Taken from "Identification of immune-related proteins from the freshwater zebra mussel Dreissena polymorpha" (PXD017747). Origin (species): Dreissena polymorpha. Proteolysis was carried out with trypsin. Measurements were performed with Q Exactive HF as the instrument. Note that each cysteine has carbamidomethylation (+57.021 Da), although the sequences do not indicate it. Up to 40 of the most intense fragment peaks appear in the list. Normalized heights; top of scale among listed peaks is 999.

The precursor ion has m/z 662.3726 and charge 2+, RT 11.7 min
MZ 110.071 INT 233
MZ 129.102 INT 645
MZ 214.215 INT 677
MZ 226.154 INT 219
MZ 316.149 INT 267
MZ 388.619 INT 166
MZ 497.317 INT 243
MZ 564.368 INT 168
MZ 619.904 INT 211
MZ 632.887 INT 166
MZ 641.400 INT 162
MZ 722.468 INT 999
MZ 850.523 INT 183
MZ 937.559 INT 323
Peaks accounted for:
m/z 226.154: internal PK
m/z 316.149: b_3
m/z 497.317: y_4
m/z 722.468: y_6
m/z 850.523: y_7
m/z 937.559: y_8
Putative peptide: SDIASQPKPKPR 90%
Mods: none; Elemental formula: C57H98N18O18; Share of listed intensity explained: 48%; Neutral mass: 1322.731 Da